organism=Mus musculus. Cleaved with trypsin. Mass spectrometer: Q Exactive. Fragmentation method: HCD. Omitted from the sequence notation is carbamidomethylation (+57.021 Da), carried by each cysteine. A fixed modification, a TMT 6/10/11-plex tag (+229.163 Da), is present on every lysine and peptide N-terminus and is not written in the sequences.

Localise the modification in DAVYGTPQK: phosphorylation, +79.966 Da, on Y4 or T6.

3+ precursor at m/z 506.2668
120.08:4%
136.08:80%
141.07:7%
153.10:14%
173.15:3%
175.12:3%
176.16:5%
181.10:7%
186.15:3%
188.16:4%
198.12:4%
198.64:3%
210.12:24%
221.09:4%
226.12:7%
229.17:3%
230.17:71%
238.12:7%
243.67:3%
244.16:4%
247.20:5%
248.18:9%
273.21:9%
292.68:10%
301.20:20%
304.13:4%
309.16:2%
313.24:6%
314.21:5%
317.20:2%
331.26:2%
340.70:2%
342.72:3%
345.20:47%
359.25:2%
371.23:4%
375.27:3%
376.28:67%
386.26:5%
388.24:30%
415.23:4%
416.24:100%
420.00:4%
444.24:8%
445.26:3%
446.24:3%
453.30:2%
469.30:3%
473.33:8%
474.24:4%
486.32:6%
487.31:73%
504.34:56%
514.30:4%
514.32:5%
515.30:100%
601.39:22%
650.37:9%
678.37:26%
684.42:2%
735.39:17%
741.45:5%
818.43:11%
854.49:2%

Site: T6. Peptide: DAVYGT(ph)PQK. The site that agrees with b4 at 678.37 and b5 at 735.39 is T6 and not Y4.

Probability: 0.99
Peak identities: 136.08: Imm-Y | 198.12: internal-PQ-CO | 221.09: internal-YG | 226.12: internal-PQ | 230.17: intact tag | 244.16: y2-NH3++ | 292.68: y3-NH3++ | 301.20: y3++ | 317.20: a1 | 342.72: y4-H3PO4++ | 345.20: b1 | 359.25: y1-NH3 | 371.23: y5-H3PO4++ | 376.28: y1 | 388.24: a2 | 416.24: b2 | 486.32: y2-H2O | 487.31: a3 | 504.34: y2 | 515.30: b3 | 601.39: y3 | 650.37: a4 | 678.37: b4 | 684.42: y4-H3PO4 | 735.39: b5 | 741.45: y5-H3PO4 | 818.43: b6-H3PO4